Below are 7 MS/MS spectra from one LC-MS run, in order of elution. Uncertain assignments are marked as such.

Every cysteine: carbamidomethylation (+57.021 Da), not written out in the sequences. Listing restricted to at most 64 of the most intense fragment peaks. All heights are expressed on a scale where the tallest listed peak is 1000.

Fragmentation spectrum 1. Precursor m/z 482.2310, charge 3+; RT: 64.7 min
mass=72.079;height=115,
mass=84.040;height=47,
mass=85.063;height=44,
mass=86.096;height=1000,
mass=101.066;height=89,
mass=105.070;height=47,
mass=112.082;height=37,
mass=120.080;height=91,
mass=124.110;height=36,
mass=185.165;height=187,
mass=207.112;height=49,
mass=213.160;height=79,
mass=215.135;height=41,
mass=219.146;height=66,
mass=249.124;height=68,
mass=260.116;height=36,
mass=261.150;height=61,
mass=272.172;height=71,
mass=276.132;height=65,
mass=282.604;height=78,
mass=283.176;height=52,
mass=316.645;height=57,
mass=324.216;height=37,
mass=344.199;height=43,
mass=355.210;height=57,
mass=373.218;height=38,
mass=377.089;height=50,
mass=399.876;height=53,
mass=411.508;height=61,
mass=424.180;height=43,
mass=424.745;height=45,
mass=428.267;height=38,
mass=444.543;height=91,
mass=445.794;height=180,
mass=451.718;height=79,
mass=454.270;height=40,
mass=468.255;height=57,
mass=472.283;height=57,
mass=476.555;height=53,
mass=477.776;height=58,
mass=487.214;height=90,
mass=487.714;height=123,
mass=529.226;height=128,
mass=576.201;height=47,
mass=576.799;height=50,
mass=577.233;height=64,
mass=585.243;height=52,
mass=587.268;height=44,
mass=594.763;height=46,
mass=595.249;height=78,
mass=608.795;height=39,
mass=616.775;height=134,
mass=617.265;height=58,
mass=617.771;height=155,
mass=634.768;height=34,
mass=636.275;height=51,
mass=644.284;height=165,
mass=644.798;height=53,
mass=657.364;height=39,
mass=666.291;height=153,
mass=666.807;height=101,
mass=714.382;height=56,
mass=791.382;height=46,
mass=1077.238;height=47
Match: IVMELYADVTPR plus a calcium ion in place of two protons (+37.947 Da), site not determined [high]
Fragment matches:
* 72.079 = Imm-V
* 86.096 = Imm-L/I
* 185.165 = a2
* 213.160 = b2
* 272.172 = y2
* 344.199 = b3
* 355.210 = y3-H2O
* 373.218 = y3
* 454.270 = y4-H2O
* 472.283 = y4
* 476.555 = p-NH3(3+)
* 616.775 = y10(2+)
* 666.291 = y11(2+)

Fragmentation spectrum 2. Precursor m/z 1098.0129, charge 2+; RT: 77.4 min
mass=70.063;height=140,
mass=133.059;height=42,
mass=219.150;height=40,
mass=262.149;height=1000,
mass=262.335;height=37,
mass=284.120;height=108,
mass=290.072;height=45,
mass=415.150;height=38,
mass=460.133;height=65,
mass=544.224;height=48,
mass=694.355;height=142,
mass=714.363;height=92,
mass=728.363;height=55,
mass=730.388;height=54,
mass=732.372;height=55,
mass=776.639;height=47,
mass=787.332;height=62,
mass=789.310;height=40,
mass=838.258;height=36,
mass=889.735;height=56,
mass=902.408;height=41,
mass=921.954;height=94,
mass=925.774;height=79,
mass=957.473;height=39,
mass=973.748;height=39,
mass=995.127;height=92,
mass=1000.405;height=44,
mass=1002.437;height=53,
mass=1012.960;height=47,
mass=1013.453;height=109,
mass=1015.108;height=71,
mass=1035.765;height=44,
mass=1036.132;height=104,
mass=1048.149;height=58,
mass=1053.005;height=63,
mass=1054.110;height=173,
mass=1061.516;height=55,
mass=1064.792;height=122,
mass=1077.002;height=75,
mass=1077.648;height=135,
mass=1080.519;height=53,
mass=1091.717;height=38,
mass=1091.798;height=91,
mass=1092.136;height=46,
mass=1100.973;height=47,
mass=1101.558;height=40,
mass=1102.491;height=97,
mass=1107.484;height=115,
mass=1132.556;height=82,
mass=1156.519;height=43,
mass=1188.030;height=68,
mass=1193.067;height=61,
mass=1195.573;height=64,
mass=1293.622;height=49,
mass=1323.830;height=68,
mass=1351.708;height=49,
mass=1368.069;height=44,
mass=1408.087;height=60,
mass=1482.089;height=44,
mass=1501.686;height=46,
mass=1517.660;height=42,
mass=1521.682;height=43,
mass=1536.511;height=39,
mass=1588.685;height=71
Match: not identified

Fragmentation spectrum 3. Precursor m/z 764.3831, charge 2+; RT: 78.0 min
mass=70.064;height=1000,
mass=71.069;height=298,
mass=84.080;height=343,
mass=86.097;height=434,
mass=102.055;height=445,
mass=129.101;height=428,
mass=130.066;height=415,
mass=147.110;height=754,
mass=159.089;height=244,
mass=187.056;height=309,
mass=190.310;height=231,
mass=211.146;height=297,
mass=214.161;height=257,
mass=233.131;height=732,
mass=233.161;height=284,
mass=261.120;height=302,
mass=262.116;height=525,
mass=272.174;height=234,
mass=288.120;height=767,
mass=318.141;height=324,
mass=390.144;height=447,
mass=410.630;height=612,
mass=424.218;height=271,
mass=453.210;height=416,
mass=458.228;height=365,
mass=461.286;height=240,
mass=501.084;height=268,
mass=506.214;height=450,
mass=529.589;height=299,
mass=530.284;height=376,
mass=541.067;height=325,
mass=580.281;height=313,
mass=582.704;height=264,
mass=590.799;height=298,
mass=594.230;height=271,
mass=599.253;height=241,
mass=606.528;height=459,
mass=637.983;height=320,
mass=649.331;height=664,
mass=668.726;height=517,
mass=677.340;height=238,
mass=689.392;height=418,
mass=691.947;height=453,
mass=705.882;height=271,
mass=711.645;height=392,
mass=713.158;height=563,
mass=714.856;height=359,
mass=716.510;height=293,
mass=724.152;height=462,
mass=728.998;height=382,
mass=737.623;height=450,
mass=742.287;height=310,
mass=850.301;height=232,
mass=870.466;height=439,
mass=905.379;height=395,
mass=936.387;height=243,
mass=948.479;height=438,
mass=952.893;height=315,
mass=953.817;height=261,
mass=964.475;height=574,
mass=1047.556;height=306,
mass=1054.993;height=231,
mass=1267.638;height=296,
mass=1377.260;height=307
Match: PYGYVWLICSAAK [very high]
Fragment matches:
* 70.064 = Imm-P
* 84.080 = Imm-K-NH3
* 86.097 = Imm-L/I
* 129.101 = y1-H2O
* 147.110 = y1
* 159.089 = Imm-W
* 233.131 = a2
* 261.120 = b2
* 318.141 = b3
* 580.281 = b5
* 649.331 = y6
* 948.479 = y8
* 1047.556 = y9
* 1267.638 = y11

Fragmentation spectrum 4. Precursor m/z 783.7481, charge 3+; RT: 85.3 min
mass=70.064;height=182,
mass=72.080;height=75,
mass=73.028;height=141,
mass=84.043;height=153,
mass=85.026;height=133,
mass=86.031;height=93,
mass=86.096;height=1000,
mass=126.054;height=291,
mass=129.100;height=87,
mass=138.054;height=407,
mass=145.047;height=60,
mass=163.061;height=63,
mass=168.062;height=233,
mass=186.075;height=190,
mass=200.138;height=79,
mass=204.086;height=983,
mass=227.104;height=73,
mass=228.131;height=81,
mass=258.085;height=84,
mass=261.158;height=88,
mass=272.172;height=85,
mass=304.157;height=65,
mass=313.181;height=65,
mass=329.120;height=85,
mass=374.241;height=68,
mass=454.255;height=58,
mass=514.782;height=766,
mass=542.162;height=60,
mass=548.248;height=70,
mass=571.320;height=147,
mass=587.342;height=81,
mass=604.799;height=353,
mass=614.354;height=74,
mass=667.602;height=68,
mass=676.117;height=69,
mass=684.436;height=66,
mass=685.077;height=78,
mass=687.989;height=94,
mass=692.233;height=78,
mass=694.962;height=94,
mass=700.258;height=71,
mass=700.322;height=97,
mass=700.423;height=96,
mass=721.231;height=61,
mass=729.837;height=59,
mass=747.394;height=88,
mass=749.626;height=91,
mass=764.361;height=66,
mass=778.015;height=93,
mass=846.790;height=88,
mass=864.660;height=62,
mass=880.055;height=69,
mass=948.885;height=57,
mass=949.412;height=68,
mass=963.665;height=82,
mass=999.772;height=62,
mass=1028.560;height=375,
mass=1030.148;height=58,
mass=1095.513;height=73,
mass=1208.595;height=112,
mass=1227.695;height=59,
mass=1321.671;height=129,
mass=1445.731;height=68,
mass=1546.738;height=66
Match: ELLVHECDVLIPCALGGVLNK [moderate]
Fragment matches:
* 70.064 = Imm-P
* 72.080 = Imm-V
* 84.043 = Imm-E-H2O
* 86.096 = Imm-L/I
* 261.158 = y2
* 374.241 = y3
* 514.782 = y10(2+)
* 542.162 = internal-HECD
* 571.320 = y11(2+)
* 587.342 = y6
* 604.799 = b10(2+)
* 700.423 = y7
* 1028.560 = y10
* 1095.513 = b9
* 1208.595 = b10
* 1321.671 = b11

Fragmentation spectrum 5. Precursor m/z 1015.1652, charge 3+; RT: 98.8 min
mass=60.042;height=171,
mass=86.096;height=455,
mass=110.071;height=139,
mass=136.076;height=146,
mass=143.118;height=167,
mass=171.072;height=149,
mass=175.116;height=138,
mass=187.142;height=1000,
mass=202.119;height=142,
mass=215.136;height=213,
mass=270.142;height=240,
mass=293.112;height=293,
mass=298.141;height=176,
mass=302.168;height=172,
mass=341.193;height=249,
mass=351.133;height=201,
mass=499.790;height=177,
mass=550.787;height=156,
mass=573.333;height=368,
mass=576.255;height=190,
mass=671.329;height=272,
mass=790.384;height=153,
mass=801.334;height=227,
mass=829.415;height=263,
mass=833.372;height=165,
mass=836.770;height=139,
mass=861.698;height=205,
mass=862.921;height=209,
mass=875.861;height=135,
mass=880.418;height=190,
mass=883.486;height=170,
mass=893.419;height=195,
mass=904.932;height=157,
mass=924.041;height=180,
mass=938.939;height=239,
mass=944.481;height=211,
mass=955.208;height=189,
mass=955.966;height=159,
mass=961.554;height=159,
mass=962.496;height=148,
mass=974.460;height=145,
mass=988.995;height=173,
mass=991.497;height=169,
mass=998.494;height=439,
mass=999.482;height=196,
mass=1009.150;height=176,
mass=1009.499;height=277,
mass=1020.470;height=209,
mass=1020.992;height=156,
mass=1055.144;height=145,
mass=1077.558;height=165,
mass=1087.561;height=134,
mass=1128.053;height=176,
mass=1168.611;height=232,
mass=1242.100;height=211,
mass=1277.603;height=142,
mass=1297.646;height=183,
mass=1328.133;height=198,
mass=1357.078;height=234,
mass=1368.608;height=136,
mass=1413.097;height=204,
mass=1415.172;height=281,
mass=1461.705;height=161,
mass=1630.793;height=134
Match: TLSSTAQTTIEIDSLYEGIDFYSPITR with a sodium ion in place of a proton (+21.982 Da); the site is not settled [high]
Fragment matches:
* 86.096 = Imm-L/I
* 136.076 = Imm-Y
* 175.116 = y1
* 187.142 = a2
* 215.136 = b2
* 293.112 = internal-YE
* 302.168 = b3
* 573.333 = y5
* 671.329 = b7-H2O
* 790.384 = b8
* 955.966 = y16(2+)
* 998.494 = y8
* 1009.150 = p-H2O(3+)
* 1009.499 = p-NH3(3+)
* 1020.470 = y17(2+)
* 1168.611 = y10
* 1242.100 = y21(2+)
* 1277.603 = y22(2+)
* 1297.646 = y11
* 1328.133 = y23(2+)
* 1415.172 = y25(2+)

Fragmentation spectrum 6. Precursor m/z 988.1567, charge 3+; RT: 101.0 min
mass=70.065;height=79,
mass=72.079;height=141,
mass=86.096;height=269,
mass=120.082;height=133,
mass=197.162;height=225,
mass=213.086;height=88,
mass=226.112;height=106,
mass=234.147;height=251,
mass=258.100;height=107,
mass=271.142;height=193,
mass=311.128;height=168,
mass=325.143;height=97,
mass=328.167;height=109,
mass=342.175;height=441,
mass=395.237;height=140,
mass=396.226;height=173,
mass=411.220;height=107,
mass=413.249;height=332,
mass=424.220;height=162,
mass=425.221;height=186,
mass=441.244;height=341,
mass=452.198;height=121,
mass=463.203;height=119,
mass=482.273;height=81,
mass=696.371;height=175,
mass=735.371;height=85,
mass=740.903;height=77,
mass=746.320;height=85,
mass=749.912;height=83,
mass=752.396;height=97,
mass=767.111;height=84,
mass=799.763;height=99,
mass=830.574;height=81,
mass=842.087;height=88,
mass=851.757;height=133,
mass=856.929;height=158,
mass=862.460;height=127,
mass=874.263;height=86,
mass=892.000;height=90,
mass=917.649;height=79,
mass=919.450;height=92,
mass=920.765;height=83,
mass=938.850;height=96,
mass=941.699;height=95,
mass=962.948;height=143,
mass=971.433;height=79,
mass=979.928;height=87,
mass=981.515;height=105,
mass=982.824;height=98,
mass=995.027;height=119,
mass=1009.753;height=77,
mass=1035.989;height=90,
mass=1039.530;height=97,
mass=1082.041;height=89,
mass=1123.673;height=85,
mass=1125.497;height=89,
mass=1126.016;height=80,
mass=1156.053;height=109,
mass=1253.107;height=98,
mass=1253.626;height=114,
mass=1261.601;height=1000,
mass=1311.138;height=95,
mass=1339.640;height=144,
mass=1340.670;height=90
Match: GLNGVPDVVECSFVQSNVTELPFFASK with a sodium ion in place of a proton (+21.982 Da) (unlocalised) [low]
Fragment matches:
* 70.065 = Imm-P
* 72.079 = Imm-V
* 86.096 = Imm-L/I
* 120.082 = Imm-F
* 213.086 = internal-PD
* 234.147 = y2
* 271.142 = internal-NGV
* 342.175 = b4
* 396.226 = y7-H2O(2+)
* 413.249 = a5
* 424.220 = b5-NH3
* 441.244 = b5
* 696.371 = y6
* 735.371 = b8-NH3
* 752.396 = b8
* 1039.530 = y9
* 1253.107 = y22-NH3(2+)
* 1261.601 = y22(2+)
* 1311.138 = y23(2+)
* 1339.640 = y24(2+)

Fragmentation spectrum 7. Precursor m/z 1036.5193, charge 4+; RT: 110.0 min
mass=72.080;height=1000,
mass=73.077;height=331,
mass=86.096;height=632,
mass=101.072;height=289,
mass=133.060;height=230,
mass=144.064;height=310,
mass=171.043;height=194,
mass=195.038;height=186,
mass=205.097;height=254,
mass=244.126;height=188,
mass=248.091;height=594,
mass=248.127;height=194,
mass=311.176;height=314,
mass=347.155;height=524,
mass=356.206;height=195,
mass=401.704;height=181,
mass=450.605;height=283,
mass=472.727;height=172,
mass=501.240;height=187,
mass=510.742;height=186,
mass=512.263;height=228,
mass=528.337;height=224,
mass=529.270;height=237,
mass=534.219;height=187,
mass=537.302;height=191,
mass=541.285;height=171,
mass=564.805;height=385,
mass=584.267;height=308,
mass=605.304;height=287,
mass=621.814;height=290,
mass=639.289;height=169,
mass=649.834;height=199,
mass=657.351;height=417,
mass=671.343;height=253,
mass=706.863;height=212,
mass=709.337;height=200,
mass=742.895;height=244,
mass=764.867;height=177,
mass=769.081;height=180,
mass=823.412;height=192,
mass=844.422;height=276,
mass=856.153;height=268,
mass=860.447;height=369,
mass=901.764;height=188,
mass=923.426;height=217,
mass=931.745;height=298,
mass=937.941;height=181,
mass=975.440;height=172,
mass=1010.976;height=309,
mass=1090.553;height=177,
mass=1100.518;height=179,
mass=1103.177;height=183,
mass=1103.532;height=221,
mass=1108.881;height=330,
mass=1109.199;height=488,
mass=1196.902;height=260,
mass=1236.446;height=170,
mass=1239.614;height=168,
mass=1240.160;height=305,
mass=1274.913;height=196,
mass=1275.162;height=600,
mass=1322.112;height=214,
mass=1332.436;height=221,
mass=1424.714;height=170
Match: FRSDVPQGGLANVAATVMNLHGLEAPSNYETTLIEVVDN with an M+1 precursor [low]; or FRSDVPQGGLANVAATVMNLHGLEAPSN[Deamidated]YETTLIEVVDN [very low]; or FRSDVPQGGLANVAATVMN[Deamidated]LHGLEAPSNYETTLIEVVDN [very low]
Fragment matches for the leading candidate:
* 72.080 = Imm-V
* 86.096 = Imm-L/I
* 101.072 = Imm-Q
* 133.060 = y1
* 244.126 = internal-AAT
* 248.091 = y2
* 347.155 = y3
* 472.727 = b9(2+)
* 529.270 = b10(2+)
* 564.805 = b11(2+)
* 605.304 = b5
* 621.814 = b12(2+)
* 671.343 = b13(2+)
* 706.863 = b14(2+)
* 1239.614 = b24(2+)
* 1275.162 = b25(2+)

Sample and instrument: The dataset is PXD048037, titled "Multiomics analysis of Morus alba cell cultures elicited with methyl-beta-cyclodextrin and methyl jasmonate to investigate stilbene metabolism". Taxon: Morus alba. The sample: material: suspension culture cells; extract: total protein, phenol extraction, tryptic digest; time: 24 h. The protease used was trypsin. For these measurements the instrument was 6550 iFunnel Q-TOF LC/MS and fragmentation was done by CID.